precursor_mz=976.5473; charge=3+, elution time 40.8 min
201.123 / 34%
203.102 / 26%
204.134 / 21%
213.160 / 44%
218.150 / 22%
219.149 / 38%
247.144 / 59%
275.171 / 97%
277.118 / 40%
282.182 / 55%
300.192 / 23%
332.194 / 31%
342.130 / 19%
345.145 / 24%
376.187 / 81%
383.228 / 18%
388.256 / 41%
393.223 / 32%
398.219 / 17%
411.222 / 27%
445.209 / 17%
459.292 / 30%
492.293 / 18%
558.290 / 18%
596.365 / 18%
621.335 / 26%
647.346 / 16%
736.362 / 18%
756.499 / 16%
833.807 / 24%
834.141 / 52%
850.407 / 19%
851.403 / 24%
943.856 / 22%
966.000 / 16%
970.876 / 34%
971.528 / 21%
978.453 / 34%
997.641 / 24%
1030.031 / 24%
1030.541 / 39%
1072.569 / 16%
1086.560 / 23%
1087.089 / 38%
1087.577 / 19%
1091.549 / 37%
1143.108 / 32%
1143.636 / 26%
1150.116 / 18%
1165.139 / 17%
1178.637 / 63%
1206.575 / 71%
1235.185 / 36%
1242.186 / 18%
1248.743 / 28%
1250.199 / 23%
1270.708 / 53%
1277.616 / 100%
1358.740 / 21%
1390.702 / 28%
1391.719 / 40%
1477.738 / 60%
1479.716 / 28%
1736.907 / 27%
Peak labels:
218.150 y2 +AK
275.171 y3 +G
388.256 y4 +I
459.292 y5 +A
756.499 y8 +LAL
997.641 y10 +QL
596.365 y11^2 +H[+57.0215]
1248.743 y12 +G
1250.199 y23^2
213.160 b2 +VL
300.192 b3 +S
647.346 b12^2
1736.907 b16
966.000 b17^2 +H[+57.0215]
1030.031 b18^2 +Q
1086.560 b19^2 +L
1143.108 b20^2 +L
1178.637 b21^2 +A
1235.185 b22^2 +L
1270.708 b23^2 +A
201.123 y2-NH3
282.182 b3-H2O
411.222 b4-H2O
1072.569 b10-NH3
970.876 prec-NH3^3
1030.541 b18^2 isotope
Rank 1: VLSEPNPRPVFGIC[+57.0215]LGH[+57.0215]QLLALAIGAK, strong
Modifications: carbamidomethylation on C14 and carbamidomethylation on H17
Molecular formula: C133H219N37O35S
Mass error: -0.5 ppm
Bonds covered: 15 of 26
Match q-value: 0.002
Protein: Multifunctional protein CAD (CAD, P27708)
Residues: 239-265
Organism: Homo sapiens
Measured neutral mass: 2926.620 Da
Order not shown by the fragments: V1-L2, P5-G12, I13-L15, A26-K27

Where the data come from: The specimen is from Homo sapiens. The study asks which herpes simplex virus 1 proteins bind the host enzyme CAD, which HSV-1 activates to drive pyrimidine synthesis and RelA deamidation. HEK293T cells expressing Flag-tagged CAD were infected with HSV-1, and CAD complexes were pulled down with anti-Flag beads (IgG beads as control) for LC-MS/MS identification of interacting proteins. Sample details: strain: HEK293T; material: cell lysate; genotype: overexpression of Flag-tagged CAD; treatment: HSV-1 infection. Digestion was done with trypsin. MS2 spectra: HCD, acquired on Q Exactive.